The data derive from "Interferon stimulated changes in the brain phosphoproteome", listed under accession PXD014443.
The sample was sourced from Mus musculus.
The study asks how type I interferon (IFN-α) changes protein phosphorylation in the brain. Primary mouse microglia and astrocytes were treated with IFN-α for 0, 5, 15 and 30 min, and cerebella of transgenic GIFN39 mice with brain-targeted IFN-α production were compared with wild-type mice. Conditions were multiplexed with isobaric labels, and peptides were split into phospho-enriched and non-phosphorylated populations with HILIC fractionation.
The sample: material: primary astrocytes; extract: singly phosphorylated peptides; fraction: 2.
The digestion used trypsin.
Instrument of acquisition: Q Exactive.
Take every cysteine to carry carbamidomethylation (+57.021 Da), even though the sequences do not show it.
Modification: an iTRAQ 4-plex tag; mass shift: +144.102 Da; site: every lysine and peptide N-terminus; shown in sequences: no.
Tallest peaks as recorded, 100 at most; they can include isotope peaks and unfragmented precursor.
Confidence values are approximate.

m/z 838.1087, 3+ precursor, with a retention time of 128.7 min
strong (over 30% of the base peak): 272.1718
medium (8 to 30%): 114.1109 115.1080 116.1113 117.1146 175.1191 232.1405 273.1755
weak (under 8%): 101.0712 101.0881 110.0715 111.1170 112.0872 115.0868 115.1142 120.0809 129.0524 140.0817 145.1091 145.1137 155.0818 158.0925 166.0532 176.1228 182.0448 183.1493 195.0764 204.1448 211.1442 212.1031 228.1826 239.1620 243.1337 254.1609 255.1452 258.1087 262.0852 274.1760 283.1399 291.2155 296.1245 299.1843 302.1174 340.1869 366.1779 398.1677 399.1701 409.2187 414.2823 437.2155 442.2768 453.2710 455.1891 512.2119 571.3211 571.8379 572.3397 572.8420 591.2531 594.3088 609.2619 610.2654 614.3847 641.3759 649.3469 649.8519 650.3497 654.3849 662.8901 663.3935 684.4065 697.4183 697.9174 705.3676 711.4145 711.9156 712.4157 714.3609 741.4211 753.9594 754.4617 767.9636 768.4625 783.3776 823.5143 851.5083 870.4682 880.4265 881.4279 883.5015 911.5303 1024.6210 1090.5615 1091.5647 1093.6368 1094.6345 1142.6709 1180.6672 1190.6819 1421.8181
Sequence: SPLELGEKLS(ph)PLPGGPGAGDPR, probability 0.90
Precursor mass error: +2.6 ppm | Explained intensity: 83% | Bonds covered: 12 of 21 | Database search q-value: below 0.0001 | Protein's organism: Mus musculus | Observed mass: 2511.304 Da | Residues the ladder does not order: P2-L3, L9-S10, P11-L12, G14-D20
Assignments: 112.0872 -> imm(R-NH3) | 114.1109 -> reporter ion | 115.1080 -> reporter ion | 115.1142 -> reporter ion | 116.1113 -> reporter ion | 117.1146 -> reporter ion | 145.1091 -> intact tag | 155.0818 -> int. PG | 158.0925 -> y1-NH3 | 175.1191 -> y1 | 176.1228 -> y1 isotope | 183.1493 -> int. PL-CO | 204.1448 -> a1 | 211.1442 -> int. PL | 212.1031 -> int. PGG | 232.1405 -> b1 | 243.1337 -> int. LE | 254.1609 -> y2-H2O | 255.1452 -> y2-NH3 | 272.1718 -> y2 | 273.1755 -> y2 isotope | 274.1760 -> y2 2nd isotope | 283.1399 -> int. GPGA | 340.1869 -> int. PLE | 366.1779 -> int. PGGPG | 398.1677 -> int. PGAGD | 399.1701 -> int. PGAGD isotope | 414.2823 -> a3 | 437.2155 -> int. PGGPGA | 442.2768 -> b3 | 453.2710 -> int. PLEL | 571.3211 -> b4 | 571.8379 -> b8++ | 572.3397 -> b8++ isotope | 572.8420 -> b8++ 2nd isotope | 662.8901 -> b10-H3PO4++ | 663.3935 -> b10-H3PO4++ isotope | 684.4065 -> b5 | 711.4145 -> b11-H3PO4++ | 711.9156 -> b11-H3PO4++ isotope | 712.4157 -> b11-H3PO4++ 2nd isotope | 741.4211 -> b6 | 767.9636 -> b12-H3PO4++ | 768.4625 -> b12-H3PO4++ isotope | 783.3776 -> y9 | 870.4682 -> b7 | 880.4265 -> y10 | 881.4279 -> y10 isotope | 1090.5615 -> y12 | 1091.5647 -> y12 isotope | 1142.6709 -> b8 | 1421.8181 -> b11-H3PO4